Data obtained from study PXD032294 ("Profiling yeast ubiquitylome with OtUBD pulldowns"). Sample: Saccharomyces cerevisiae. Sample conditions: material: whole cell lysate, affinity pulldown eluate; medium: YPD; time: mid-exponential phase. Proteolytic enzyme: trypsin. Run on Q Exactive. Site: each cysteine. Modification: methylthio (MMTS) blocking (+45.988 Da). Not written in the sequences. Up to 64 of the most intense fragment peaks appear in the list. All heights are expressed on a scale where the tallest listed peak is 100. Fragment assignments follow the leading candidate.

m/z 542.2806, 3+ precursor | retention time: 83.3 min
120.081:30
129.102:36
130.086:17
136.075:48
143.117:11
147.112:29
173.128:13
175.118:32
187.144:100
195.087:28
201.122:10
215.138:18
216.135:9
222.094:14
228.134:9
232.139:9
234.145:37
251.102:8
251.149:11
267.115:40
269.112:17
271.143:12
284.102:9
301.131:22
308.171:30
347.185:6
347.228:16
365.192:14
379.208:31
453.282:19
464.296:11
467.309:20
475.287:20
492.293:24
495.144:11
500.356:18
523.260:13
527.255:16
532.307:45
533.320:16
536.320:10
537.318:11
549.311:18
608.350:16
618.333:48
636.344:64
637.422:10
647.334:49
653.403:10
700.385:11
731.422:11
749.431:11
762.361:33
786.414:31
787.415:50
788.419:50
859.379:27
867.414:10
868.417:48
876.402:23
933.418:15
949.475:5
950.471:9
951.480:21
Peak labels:
mz,ion
636.344,b7+
647.334,y7+
618.333,b7-H2O+
532.307,y6+
234.145,y2+
129.102,y1-H2O+
762.361,y8+
379.208,b4+
308.171,b3+
147.112,y1+
195.087,b2+
859.379,y9-NH3+
492.293,b5+
876.402,y9+
475.287,y5+
549.311,b6+
130.086,y1-NH3+
347.228,y3+
608.350,a7+
464.296,a5+
731.422,b8-H2O+
749.431,b8+
201.122,y4-NH3++
216.135,y2-H2O+
Plausible peptides:
1) GHLALGSLNDN[Deamidated]GGAISK 0.99
Precursor error: -1.0 ppm | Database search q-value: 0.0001 | Protein: Uridine permease (FUI1, P38196) | Protein positions: 309-325 | Measured neutral mass: 1623.820 Da | Residues whose order the peaks leave open: G1-H2, G13-A14